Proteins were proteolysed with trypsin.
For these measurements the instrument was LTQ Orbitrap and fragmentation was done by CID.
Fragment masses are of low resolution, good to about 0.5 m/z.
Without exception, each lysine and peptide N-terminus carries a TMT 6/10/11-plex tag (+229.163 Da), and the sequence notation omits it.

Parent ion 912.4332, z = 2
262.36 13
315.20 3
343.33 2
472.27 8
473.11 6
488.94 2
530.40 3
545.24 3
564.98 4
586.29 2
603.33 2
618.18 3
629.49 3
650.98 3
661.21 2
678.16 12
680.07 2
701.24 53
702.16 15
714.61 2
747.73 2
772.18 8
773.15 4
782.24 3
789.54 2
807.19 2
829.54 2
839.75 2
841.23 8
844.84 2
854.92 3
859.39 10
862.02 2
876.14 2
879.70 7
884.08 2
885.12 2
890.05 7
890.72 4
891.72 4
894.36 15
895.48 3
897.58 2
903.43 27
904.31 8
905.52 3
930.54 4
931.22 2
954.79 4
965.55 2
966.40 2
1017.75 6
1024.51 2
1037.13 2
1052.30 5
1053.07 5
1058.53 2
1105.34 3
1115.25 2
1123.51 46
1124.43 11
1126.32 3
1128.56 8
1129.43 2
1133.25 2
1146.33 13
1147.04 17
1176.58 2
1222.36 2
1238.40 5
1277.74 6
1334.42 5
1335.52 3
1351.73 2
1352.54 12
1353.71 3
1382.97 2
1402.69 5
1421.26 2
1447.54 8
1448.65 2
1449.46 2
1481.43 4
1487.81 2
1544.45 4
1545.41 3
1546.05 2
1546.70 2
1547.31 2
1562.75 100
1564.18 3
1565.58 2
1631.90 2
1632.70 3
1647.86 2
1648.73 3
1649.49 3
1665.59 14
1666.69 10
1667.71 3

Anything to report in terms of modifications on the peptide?
No, there is none to report.

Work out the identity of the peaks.
262.36 = y2+, 678.16 = y6+, 894.36 = y8+, 1052.30 = y10+, 1123.51 = y11+, 1238.40 = y12+, 1352.54 = y13+, 472.27 = b2+, 586.29 = b3+, 701.24 = b4+, 772.18 = b5+, 859.39 = b6+, 930.54 = b7+, 1146.33 = b9+, 1277.74 = b10+, 1447.54 = b12+, 1562.75 = b13+, 1105.34 = y11-H2O+, 1128.56 = b9-H2O+, 1632.70 = b14-NH3+, 315.20 = a1+, 903.43 = p-H2O++, 702.16 = b4+ 13C, 773.15 = b5+ 13C, 895.48 = y8+ 13C, 1124.43 = y11+ 13C, 1353.71 = y13+ 13C, 1448.65 = b12+ 13C

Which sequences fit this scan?
LENDASASEMGLDSR (0.99)

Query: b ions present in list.
b2, b3, b4, b5, b6, b7, b9, b10, b12 and b13.